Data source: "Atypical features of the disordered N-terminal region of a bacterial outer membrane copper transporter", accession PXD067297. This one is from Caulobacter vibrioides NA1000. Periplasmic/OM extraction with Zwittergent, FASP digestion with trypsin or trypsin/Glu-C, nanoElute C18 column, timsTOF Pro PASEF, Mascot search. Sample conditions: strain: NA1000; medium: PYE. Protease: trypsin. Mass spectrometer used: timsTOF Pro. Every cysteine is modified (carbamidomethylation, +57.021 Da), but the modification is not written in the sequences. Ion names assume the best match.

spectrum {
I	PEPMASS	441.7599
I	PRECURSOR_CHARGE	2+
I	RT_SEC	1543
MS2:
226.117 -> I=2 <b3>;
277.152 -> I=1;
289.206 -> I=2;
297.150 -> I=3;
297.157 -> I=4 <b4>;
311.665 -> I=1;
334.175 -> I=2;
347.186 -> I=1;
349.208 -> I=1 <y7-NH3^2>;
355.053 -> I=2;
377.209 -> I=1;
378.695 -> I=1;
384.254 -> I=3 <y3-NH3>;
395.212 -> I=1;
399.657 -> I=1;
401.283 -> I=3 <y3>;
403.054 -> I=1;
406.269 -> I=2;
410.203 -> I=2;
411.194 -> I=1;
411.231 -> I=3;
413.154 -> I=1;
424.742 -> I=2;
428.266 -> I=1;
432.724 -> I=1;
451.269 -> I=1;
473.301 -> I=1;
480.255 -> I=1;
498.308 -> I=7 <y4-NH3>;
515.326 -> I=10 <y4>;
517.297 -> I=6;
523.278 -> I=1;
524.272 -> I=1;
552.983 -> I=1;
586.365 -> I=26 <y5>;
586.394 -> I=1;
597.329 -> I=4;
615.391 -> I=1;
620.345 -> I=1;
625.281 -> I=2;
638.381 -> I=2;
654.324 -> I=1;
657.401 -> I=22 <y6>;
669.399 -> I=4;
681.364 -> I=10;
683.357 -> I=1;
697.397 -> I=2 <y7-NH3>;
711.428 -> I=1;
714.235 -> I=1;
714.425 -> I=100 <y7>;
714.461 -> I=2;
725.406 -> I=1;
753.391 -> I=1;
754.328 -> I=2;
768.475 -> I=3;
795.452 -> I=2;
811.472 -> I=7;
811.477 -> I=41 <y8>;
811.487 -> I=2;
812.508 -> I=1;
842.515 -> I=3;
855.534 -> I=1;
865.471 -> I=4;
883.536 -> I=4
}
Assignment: APGAANLLR
Confidence in the match: 99%
Not ruled out: none found
Calculated monoisotopic mass: 881.5083 Da | Cleavages seen: 6 of 8 | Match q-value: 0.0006 | Source protein: Pyruvate kinase (CCNA_02130, A0A0H3C915) | Species: Caulobacter vibrioides | Neutral mass: 881.505 Da | Residues whose order the peaks leave open: L7-R9